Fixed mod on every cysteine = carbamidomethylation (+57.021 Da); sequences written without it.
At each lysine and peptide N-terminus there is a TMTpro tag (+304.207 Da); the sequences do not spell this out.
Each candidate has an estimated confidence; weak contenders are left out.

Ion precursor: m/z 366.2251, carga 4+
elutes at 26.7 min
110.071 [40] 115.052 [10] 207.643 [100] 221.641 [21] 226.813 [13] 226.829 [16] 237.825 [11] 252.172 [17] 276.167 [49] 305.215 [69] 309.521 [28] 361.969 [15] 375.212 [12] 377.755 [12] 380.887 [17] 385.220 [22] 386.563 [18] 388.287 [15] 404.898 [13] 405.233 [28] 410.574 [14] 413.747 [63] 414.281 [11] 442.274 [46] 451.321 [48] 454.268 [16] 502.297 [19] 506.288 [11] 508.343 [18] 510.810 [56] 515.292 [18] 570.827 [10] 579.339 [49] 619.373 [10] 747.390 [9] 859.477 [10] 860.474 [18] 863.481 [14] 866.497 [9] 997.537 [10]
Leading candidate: HIRDQGK
Probability correct: 99%
Other candidates: none found
Modifications: only the fixed ones | Elemental formula: C51[13C]14H110N16[15N]4O17 | Calculated monoisotopic mass: 1460.8709 Da | Precursor mass error: +0.3 ppm | Cleavages seen: 6 of 6 | Measured neutral mass: 1460.871 Da | Residues the ladder does not order: none
Marked peaks: immonium H at 110.071 | b1(2+) at 221.641 | b3(3+) at 237.825 | b4(3+) at 276.167 | whole tag at 305.215 | precursor-NH3(4+) at 361.969 | IRD internal at 385.220 | b4-NH3(2+) at 405.233 | b4(2+) at 413.747 | a1 at 414.281 | b1 at 442.274 | y1 at 451.321 | y5(2+) at 454.268 | y6-NH3(2+) at 502.297 | b6(2+) at 506.288 | y2 at 508.343 | y6(2+) at 510.810 | y3-NH3 at 619.373

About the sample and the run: For digestion, trypsin was used. These spectra were measured on Orbitrap Fusion Lumos.